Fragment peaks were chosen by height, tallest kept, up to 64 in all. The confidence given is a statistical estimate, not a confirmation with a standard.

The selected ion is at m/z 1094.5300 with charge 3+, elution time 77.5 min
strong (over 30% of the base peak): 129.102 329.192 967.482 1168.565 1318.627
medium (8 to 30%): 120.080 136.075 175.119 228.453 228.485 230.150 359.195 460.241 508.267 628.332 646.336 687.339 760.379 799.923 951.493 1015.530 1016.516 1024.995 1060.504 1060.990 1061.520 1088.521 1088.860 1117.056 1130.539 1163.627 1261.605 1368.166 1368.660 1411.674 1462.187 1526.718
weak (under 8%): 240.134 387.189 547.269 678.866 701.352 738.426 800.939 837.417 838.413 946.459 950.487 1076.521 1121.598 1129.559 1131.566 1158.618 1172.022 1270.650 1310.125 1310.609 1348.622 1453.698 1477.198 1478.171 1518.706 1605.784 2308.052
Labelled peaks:
y1 +R 175.119
y3 +GP 329.192
y7 701.352
y10 +GTR 1015.530
y10++ 508.267
y11 +D 1130.539
y13++ +IL 678.866
y15++ +LE 799.923
y18++ +GYD 967.482
y19++ +D 1024.995
y20++ +A 1060.504
y21++ +L 1117.056
y22++ +C 1168.565
y23++ +W 1261.605
y24++ +N 1318.627
y25++ +V 1368.166
y26++ +S 1411.674
y27++ +T 1462.187
y28++ +E 1526.718
b2 +TK 230.150
b3 +E 359.195
b4 +T 460.241
b5 +S 547.269
b6 +V 646.336
b7 +N 760.379
b8 +W 946.459
b12 1348.622
b19++ 1076.521
b27++ 1477.198
y24-NH3++ 1310.125
y27-NH3++ 1453.698
b6-H2O 628.332
b24-H2O++ 1310.609
prec-H2O+++ 1088.521
prec-NH3+++ 1088.860
internal LDGT 387.189
immonium Y 136.075
y25++ iso1 1368.660
Hits:
1) TKETSVNWCLADGYDLEILDGTRGTVDGPR [0.99]
PTMs: none
Monoisotopic mass: 3280.5670 Da
Error: +0.4 ppm
Intensity explained: 73%
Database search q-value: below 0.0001
Source protein: Double-stranded RNA-specific adenosine deaminase (ADAR, P55265)
Position in protein: 1121-1150
Order not fixed by the main ion series: T1-K2, G13-D15, L16-E17, G21-R23, G24-D27, G28-P29

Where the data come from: Species sampled: Homo sapiens. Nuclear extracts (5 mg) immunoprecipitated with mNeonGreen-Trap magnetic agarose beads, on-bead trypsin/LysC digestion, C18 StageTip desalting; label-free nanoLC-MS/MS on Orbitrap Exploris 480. Sample conditions: strain: HEK-293T; material: nuclear extract; extract: mNeonGreen-Trap immunoprecipitation. Cleavage enzyme: trypsin. The measurements used Orbitrap Exploris 480 as the mass spectrometer and HCD for fragmentation.